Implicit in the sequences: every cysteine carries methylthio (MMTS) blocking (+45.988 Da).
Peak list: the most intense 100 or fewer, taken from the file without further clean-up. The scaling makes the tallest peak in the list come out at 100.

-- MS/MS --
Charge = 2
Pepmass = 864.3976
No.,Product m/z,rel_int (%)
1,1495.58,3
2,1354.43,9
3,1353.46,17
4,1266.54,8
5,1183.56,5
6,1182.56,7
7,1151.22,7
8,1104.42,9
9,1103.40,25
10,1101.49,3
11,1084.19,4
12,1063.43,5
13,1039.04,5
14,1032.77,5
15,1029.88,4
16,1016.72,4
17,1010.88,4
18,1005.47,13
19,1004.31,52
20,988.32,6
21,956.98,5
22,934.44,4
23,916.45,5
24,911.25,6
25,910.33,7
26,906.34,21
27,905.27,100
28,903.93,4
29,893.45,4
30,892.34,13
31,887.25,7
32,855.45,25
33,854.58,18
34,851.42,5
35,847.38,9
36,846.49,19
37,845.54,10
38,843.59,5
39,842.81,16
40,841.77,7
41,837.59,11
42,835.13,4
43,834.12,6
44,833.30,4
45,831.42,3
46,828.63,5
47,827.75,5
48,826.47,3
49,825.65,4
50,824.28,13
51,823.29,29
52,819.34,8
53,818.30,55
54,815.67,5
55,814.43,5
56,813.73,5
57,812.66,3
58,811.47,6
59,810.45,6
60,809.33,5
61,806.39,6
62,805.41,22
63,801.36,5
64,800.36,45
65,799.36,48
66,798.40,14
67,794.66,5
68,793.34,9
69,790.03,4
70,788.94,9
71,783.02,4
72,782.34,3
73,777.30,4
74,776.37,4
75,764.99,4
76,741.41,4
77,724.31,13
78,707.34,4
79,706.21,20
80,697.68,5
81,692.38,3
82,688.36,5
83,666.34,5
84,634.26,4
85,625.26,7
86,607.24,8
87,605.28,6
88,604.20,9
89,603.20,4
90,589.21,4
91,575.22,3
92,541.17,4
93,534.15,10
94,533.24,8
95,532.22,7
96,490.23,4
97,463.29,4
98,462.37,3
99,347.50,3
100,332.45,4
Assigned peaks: [(490.23, "y4"), (634.26, "y6"), (818.30, "y8"), (905.27, "y9"), (1004.31, "y10"), (1103.40, "y11"), (1266.54, "y12"), (1353.46, "y13"), (799.36, "y16++"), (724.31, "b7"), (823.29, "b8"), (910.33, "b9"), (887.25, "y9-H2O"), (607.24, "b6-H2O"), (706.21, "b7-H2O"), (805.41, "b8-H2O"), (892.34, "b9-H2O"), (855.45, "p-H2O++"), (707.34, "b7-H2O 13C"), (806.39, "b8-H2O 13C"), (819.34, "y8 13C"), (824.28, "b8 13C"), (893.45, "b9-H2O 13C"), (906.34, "y9 13C"), (1005.47, "y10 13C"), (1104.42, "y11 13C"), (1354.43, "y13 13C")]
Top hit: MSGVSYVVSPSGSNNDK, probability 0.99
Share of listed intensity explained: 54%
Bond coverage: 9 of 16
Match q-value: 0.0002
Measured neutral mass: 1726.781 Da
Residues whose order the peaks leave open: S2-V4, P10-S11, G12-S13, N14-K17

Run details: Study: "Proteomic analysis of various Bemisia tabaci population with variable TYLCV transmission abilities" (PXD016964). Source species: Bemisia tabaci. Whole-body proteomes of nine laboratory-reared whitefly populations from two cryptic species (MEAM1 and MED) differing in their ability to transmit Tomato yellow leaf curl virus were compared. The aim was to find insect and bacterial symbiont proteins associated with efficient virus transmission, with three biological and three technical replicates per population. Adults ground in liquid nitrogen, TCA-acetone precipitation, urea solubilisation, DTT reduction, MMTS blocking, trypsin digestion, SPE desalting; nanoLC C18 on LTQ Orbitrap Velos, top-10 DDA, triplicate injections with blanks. Enzyme: trypsin. Spectra were acquired on LTQ Orbitrap Velos. MS2 resolution: low (0.5 m/z tolerance).